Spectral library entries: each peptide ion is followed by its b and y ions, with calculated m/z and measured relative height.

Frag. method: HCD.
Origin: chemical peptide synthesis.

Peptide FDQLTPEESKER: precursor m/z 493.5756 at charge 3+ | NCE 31
175.119   10 [y1]
260.148   4 [y4^2]
263.103   18 [b2]
304.162   3 [y2]
324.669   1 [y5^2]
389.190   3 [y6^2]
391.161   11 [b3]
432.257   2 [y3]
437.717   100 [y7^2]
488.241   44 [y8^2]
504.245   2 [b4]
519.289   12 [y4]
544.783   8 [y9^2]
608.812   6 [y10^2]
648.331   14 [y5]
666.326   15 [y11^2]
777.374   8 [y6]
874.427   49 [y7]
975.474   11 [y8]
1088.558   3 [y9]

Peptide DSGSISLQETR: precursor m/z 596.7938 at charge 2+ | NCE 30
175.119   7 [y1]
203.066   11 [b2]
260.088   3 [b3]
276.167   6 [y2]
347.120   15 [b4]
405.209   7 [y3]
460.204   2 [b5]
533.268   19 [y4]
646.352   20 [y5]
733.384   100 [y6]
846.468   25 [y7]
933.500   12 [y8]
990.521   16 [y9]

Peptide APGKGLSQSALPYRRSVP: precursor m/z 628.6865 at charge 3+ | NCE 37
116.071   9 [y1]
169.097   11 [b2]
226.119   4 [b3]
354.214   2 [b4]
573.325   4 [y10^2]
637.354   7 [y11^2]
680.870   24 [y12^2]
737.412   20 [y13^2]
765.923   100 [y14^2]
829.970   19 [y15^2]
858.481   84 [y16^2]
874.489   3 [y7]
907.008   8 [y17^2]

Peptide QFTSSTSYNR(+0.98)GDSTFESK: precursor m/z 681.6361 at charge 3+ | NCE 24
147.113   5 [y1]
234.145   17 [y2]
276.134   8 [b2]
363.187   7 [y3]
510.256   11 [y4]
514.238   6 [y9^2]
551.246   2 [b5]
571.260   11 [y10^2]
611.304   11 [y5]
652.294   8 [b6]
652.791   3 [y11^2]
696.307   6 [y12^2]
698.336   25 [y6]
739.326   13 [b7]
813.362   18 [y7]
870.384   100 [y8]
884.387   14 [y16^2]
902.389   7 [b8]
1016.432   5 [b9]
1027.469   7 [y9]
1141.512   3 [y10]

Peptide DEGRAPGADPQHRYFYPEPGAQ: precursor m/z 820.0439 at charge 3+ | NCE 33
147.076   48 [y1]
218.114   24 [y2]
245.077   2 [b2]
275.135   9 [y3]
372.188   100 [y4]
458.199   9 [b4]
529.237   6 [b5]
598.283   6 [y6]
616.276   1 [b12^2]
694.327   5 [b13^2]
754.348   12 [b8]
761.346   2 [y7]
775.858   3 [b14^2]
795.378   2 [y13^2]
849.393   11 [b15^2]
869.375   90 [b9]
908.415   5 [y8]
916.921   15 [y16^2]
930.924   20 [b16^2]
979.451   3 [b17^2]
1043.972   30 [b18^2]
1094.486   2 [b11]
1107.527   3 [y20^2]
1121.009   5 [b20^2]
1156.528   2 [b21^2]

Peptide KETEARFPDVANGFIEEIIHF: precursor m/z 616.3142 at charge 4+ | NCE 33
166.086   19 [y1]
258.145   3 [b2]
265.160   3 [y4^2]
303.145   100 [y2]
415.547   1 [b11^3]
416.229   30 [y3]
431.725   2 [b7^2]
450.745   8 [y7^2]
472.569   13 [b13^3]
488.235   1 [b4]
529.313   17 [y4]
537.764   28 [b9^2]
559.272   1 [b5]
587.299   37 [b10^2]
622.817   39 [b11^2]
658.356   32 [y5]
679.839   15 [b12^2]
694.864   6 [y12^2]
708.349   94 [b13^2]
715.373   3 [b6]
781.884   52 [b14^2]
787.398   59 [y6]
838.426   7 [b15^2]
862.442   2 [b7]
900.483   20 [y7]
902.947   2 [b16^2]
967.468   3 [b17^2]
1074.521   3 [b9]
1104.572   1 [y9]
1173.590   2 [b10]
1244.627   2 [b11]